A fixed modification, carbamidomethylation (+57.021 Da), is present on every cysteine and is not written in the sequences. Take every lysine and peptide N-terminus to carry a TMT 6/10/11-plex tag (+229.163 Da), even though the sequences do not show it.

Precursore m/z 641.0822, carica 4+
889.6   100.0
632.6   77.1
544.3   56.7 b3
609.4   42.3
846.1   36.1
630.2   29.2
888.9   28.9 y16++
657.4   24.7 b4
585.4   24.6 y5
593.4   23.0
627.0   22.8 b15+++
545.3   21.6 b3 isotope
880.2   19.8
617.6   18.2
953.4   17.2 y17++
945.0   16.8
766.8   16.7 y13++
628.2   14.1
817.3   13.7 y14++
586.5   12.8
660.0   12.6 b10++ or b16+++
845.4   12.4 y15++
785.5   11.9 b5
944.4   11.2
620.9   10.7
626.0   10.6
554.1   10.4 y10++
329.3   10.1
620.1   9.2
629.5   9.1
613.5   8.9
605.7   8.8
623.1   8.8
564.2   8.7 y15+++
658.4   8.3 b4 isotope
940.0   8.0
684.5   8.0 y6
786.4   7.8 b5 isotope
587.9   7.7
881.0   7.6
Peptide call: AENIQSGTCQHPTSHVSLLPR
Match probability: 0.90
Close rivals: -
PTMs: only the fixed ones
Calculated monoisotopic mass: 2560.3019 Da
Precursor error: -0.9 ppm
Explained intensity: 38%
Backbone bonds with an ion: 9 of 20
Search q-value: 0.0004
Source protein: Kelch-like protein 11 (KLHL11, Q9NVR0)
Organism: Homo sapiens

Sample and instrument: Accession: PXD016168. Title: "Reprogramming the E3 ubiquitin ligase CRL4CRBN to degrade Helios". The sample analysed here came from Homo sapiens. Conditions of this sample: run type: fraction series; strain: Jurkat; material: cells; health: T-cell acute lymphoblastic leukemia cell line; time: 4 hours; tmt channels: vehicle (DMSO) x3, ALV1 1 µM, ALV2 1 µM; fraction: 24. Proteins were proteolysed with trypsin. The peptide ions were fragmented by CID; the mass spectrometer was Orbitrap Fusion Lumos. The fragment scans are low resolution (about ±0.5 m/z).